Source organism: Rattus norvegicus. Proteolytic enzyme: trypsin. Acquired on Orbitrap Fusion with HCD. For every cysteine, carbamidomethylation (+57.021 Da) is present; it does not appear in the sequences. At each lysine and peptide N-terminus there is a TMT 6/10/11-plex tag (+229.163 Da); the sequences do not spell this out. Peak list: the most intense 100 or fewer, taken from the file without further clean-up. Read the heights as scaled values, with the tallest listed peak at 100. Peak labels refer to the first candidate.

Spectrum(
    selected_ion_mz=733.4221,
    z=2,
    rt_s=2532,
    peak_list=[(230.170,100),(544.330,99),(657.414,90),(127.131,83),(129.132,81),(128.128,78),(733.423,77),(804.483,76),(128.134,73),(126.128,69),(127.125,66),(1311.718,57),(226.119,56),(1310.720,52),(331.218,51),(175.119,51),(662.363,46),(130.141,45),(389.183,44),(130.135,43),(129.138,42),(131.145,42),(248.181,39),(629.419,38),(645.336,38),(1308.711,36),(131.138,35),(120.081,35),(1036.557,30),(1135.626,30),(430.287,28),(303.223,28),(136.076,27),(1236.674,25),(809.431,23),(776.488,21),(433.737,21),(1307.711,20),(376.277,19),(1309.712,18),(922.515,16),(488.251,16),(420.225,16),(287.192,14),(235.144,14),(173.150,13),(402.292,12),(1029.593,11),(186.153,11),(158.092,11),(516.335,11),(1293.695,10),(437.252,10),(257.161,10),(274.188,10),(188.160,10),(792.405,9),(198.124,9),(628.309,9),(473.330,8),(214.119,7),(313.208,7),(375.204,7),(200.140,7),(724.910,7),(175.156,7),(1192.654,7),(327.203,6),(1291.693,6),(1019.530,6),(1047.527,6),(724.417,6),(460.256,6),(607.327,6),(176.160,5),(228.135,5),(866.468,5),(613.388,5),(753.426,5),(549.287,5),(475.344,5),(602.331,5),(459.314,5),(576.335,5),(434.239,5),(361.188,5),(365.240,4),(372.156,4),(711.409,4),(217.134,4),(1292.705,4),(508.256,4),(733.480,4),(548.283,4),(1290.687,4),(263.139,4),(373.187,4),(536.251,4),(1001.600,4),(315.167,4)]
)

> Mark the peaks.
120.081 -> imm. F; 126.128 -> reporter ion; 127.125 -> reporter ion; 127.131 -> reporter ion; 128.128 -> reporter ion; 128.134 -> reporter ion; 129.132 -> reporter ion; 129.138 -> reporter ion; 130.135 -> reporter ion; 130.141 -> reporter ion; 131.138 -> reporter ion; 131.145 -> reporter ion; 136.076 -> imm. Y; 158.092 -> y1-NH3+; 175.119 -> y1+; 198.124 -> int PQ-CO; 200.140 -> int NL-CO; 214.119 -> int VN; 226.119 -> int PQ; 228.135 -> int NL; 230.170 -> intact tag; 235.144 -> int YV-CO; 257.161 -> y2-NH3+; 263.139 -> int YV; 274.188 -> y2+; 303.223 -> a1+; 327.203 -> int VNL; 331.218 -> b1+; 373.187 -> int FPQ; 375.204 -> int NLF; 389.183 -> int PQY; 402.292 -> a2+; 420.225 -> y3-NH3+; 430.287 -> b2+; 437.252 -> y3+; 488.251 -> int PQYV; 516.335 -> a3+; 536.251 -> int FPQY; 544.330 -> b3+; 548.283 -> y4-NH3+; 629.419 -> a4+; 645.336 -> y5-NH3+; 657.414 -> b4+; 662.363 -> y5+; 724.417 -> precursor-H2O++; 724.910 -> precursor-NH3++; 733.423 -> precursor++; 776.488 -> a5+; 792.405 -> y6-NH3+; 804.483 -> b5+; 809.431 -> y6+; 922.515 -> y7+; 1001.600 -> a7+; 1019.530 -> y8-NH3+; 1029.593 -> b7+; 1036.557 -> y8+; 1135.626 -> y9+; 1192.654 -> b8+

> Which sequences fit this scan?
TVNLFPQYVR
Chance of being right: 99%

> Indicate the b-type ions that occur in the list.
b1, b2, b3, b4, b5, b7 and b8.

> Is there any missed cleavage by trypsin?
None.

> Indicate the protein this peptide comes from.
Secernin 3 (Scrn3, A0A0G2K189), residues 397 to 406.